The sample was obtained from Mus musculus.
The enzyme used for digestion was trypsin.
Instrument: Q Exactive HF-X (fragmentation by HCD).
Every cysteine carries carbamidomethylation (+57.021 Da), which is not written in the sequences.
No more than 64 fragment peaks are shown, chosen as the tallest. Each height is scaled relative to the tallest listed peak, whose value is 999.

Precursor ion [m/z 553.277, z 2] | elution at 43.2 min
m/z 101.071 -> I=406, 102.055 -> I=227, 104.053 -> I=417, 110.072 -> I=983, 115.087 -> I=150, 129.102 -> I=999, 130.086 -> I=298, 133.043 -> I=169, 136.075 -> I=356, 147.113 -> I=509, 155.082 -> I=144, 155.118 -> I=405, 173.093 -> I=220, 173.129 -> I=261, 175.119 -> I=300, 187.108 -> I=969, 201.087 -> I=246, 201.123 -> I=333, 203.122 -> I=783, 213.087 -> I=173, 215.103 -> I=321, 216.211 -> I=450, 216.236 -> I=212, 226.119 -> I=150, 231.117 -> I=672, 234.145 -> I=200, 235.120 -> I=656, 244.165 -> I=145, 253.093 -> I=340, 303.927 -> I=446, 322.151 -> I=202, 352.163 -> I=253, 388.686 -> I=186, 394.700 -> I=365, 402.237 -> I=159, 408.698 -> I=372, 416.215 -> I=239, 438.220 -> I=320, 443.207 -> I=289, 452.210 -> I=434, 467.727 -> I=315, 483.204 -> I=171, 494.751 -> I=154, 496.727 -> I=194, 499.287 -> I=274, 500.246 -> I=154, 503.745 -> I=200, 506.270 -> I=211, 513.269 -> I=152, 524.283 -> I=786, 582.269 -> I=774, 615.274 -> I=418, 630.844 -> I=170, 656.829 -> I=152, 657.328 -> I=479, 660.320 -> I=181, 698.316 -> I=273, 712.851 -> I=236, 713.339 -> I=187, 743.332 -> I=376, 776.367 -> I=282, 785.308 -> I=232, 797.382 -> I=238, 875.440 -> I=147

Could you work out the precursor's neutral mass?
The expression (m/z − 1.00728) × 2 evaluates to 1104.539 Da.

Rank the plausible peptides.
VMVHDPHSLA
Probability correct: 0.99

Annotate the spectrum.
104.053: immonium M
110.072: immonium H
203.122: a2
231.117: b2
322.151: internal PHS
352.163: internal VHD
388.686: y7++
408.698: b7++
438.220: y8++
443.207: b8-H2O++
452.210: b8++
483.204: internal MVHD
503.745: y9++
506.270: y5-H2O
524.283: y5
582.269: b5
776.367: y7
875.440: y8

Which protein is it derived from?
H-2 class I histocompatibility antigen, K-Q alpha chain (H2-K1, P14428), residues 319 to 328; number of other genes with the same peptide: 4.

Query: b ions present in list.
b2, b5, b7 and b8.

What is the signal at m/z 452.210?
The annotation at m/z 452.210 is b8++, which stands for the first 8 residues (VMVHDPHS), charge 2+.